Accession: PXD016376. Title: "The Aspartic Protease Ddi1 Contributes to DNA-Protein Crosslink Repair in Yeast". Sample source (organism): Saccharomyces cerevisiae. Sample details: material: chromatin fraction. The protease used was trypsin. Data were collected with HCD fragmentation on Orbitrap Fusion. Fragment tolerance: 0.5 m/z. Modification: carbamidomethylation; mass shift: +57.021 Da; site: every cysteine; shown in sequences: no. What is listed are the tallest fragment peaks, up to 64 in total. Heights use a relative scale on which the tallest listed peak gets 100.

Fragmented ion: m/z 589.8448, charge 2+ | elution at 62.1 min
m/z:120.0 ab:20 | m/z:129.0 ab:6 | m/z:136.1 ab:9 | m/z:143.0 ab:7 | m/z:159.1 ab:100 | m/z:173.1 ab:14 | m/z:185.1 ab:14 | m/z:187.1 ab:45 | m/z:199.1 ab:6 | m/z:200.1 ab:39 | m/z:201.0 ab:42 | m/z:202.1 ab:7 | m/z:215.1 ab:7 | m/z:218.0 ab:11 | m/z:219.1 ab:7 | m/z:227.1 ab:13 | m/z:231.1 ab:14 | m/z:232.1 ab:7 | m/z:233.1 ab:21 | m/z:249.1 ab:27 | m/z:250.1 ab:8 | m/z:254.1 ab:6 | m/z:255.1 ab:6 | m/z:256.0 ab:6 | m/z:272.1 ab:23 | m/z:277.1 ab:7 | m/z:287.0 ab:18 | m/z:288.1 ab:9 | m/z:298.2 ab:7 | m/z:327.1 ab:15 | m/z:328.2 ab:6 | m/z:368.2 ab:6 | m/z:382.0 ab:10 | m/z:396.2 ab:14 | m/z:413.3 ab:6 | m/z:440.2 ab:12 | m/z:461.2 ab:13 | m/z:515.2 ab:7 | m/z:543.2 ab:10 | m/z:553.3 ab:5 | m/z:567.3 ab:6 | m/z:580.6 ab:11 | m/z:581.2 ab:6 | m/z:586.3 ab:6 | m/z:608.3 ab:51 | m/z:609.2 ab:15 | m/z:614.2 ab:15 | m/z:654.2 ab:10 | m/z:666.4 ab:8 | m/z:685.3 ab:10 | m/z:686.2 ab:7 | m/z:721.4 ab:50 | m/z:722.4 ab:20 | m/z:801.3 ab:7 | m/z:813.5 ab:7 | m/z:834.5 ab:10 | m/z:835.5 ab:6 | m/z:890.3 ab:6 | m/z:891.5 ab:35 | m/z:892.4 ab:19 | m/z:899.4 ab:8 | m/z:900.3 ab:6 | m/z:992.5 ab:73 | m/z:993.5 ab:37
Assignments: a2+ = 159.1, y8+ = 992.5, y4+ = 608.3, y5+ = 721.4, b2+ = 187.1, y8+ M+1 = 993.5, y7+ = 891.5, imm(F) = 120.0, y5+ M+1 = 722.4, y7+ M+1 = 892.4, y4+ M+1 = 609.2, b4-H2O+ = 327.1, y1+ = 185.1, y3+ = 461.2, b5-H2O+ = 440.2, y6+ = 834.5, imm(Y) = 136.1, b3+ = 288.1, y2+ = 298.2, y6+ M+1 = 835.5, b6-H2O+ = 553.3
Candidates:
#1 SVTGLIFYLR[Label:13C(6)15N(4)] (confident, 99%)
Elemental formula: C50[13C]6H89N9[15N]4O14; Explained intensity: 54%; Backbone bonds with an ion: 8 of 9; Source protein: CCR4-Not complex 3'-5'-exoribonuclease subunit Ccr4 (CCR4, P31384); Taxon: Saccharomyces cerevisiae